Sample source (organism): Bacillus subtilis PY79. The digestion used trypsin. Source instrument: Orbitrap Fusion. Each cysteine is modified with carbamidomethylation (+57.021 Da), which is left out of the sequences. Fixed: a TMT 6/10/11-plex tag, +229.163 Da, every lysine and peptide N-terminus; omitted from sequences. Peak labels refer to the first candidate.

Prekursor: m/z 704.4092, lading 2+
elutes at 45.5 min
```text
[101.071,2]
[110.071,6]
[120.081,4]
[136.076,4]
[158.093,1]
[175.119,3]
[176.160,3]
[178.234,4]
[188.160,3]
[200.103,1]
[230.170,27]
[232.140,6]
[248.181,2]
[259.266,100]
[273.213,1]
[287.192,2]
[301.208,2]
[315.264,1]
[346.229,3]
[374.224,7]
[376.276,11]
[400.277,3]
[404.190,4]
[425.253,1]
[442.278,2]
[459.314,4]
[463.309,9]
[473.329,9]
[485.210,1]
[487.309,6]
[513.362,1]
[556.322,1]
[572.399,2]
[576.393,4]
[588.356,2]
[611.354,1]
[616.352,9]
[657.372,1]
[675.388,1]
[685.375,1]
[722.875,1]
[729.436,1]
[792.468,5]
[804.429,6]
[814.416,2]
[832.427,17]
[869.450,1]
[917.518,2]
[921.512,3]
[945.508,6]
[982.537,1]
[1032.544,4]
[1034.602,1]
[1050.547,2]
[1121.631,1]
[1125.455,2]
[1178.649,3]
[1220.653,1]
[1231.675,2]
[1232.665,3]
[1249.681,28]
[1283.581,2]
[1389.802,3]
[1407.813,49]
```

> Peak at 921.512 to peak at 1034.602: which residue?
The distance between the peaks is 113.090, which fits the residue mass of leucine or isoleucine (L/I), 113.084.

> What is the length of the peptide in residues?
The peptide has 9 residues.

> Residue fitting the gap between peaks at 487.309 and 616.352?
With a residue mass of 129.043, glutamate (E) matches the gap of 129.043.

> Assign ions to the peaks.
376.276 → y1 +K
463.309 → y2 +S
576.393 → y3 +I
792.468 → y5 +SE
921.512 → y6 +E
1034.602 → y7 +I
1121.631 → y8 +S
287.192 → b1 +G
374.224 → b2 +S
487.309 → b3 +I
616.352 → b4 +E
832.427 → b6 +SE
945.508 → b7 +I
1032.544 → b8 +S
685.375 → b5-H2O
814.416 → b6-H2O
346.229 → a2
459.314 → a3
588.356 → a4
804.429 → a6
917.518 → a7
1407.813 → prec
230.170 → cleaved tag

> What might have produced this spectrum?
GSIESEISK
Estimated confidence: near certain
Close rivals: n/a

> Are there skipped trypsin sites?
The peptide contains none.

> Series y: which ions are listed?
y1, y2, y3, y5, y6, y7 and y8.

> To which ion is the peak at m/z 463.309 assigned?
The m/z 463.309 peak is y2, meaning the last 2 residues (SK), charge 1+.

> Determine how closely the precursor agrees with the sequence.
That is an error of +1.1 ppm, since the calculated m/z is 704.4084.